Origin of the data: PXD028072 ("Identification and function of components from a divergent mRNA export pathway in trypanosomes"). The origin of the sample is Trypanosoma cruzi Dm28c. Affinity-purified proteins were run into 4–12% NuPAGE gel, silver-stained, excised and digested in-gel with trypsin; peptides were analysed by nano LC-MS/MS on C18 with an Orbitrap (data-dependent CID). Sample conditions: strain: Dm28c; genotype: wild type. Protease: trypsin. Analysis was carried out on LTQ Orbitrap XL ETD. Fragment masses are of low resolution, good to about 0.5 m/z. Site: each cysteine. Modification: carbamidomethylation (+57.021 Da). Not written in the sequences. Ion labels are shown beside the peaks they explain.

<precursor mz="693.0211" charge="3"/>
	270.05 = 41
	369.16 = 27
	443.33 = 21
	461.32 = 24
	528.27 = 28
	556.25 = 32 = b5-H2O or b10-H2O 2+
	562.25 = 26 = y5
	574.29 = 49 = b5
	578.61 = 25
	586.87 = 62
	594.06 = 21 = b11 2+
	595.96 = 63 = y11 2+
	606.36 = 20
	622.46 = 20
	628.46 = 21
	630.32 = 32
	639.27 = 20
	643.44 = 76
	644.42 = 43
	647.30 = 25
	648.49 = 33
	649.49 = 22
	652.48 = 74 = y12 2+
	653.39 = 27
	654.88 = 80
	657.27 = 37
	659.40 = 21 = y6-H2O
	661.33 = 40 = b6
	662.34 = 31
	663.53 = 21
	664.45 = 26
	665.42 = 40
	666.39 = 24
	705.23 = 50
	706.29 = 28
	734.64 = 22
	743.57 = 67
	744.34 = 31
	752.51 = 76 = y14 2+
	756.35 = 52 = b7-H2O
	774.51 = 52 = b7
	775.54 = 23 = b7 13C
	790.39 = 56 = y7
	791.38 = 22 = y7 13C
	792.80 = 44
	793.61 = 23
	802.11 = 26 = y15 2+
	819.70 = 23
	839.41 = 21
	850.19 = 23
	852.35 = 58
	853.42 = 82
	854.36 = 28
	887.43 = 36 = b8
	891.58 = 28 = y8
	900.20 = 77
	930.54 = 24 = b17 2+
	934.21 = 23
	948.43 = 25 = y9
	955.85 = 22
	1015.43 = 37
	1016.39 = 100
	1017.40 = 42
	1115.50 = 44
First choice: METLVSLIQNGTIDENTAK (prob. 0.99)
Modifications: none
Monoisotopic mass: 2076.0409 Da
Precursor error: +0.3 ppm
Explained intensity: 31%
Measured neutral mass: 2076.041 Da
Residues the ladder does not order: M1-L4, Q9-N10, I13-D14, E15-T17, A18-K19